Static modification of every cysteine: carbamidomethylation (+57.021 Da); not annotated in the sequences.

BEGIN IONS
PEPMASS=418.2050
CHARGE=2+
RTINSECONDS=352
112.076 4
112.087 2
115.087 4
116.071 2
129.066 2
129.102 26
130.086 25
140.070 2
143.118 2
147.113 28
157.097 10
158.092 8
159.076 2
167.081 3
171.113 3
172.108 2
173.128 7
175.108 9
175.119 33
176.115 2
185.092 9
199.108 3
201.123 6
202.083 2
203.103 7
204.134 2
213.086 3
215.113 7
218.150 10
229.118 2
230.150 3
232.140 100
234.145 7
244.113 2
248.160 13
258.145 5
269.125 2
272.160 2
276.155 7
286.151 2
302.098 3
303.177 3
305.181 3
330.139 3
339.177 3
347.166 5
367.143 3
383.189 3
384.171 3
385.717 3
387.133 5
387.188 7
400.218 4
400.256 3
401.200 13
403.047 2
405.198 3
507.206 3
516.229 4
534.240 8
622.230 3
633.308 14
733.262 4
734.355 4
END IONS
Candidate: TTVEEEK, probability 99%
Mods: none
Elemental formula: C34H58N8O16
Calculated mass: 834.3971 Da
Intensity explained: 33%
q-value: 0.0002
Protein: Dehydrin ERD14 (ERD14, P42763)
Position in protein: 175-181
Observed mass: 834.395 Da
Order not fixed by the main ion series: none
Fragment annotation: 129.102 [y1-H2O]; 130.086 [y1-NH3]; 147.113 [y1]; 175.108 [a2]; 185.092 [b2-H2O]; 203.103 [b2]; 258.145 [y2-H2O]; 276.155 [y2]; 387.188 [y3-H2O]; 405.198 [y3]; 516.229 [y4-H2O]; 534.240 [y4]; 633.308 [y5]; 734.355 [y6]

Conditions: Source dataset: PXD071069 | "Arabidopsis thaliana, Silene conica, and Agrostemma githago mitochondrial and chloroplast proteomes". Percoll-gradient chloroplasts from rosette leaves; lysis with PreOmics iST buffer, S-trap trypsin digestion; nanoLC (EASY-nLC 1200, Aurora 25 cm C18, 160 min gradient) on Q Exactive HF, positive ESI, data-dependent top-12 MS/MS; label-free quantification. Enzymatic digestion was performed using trypsin. Spectra were recorded on Q Exactive HF using HCD fragmentation.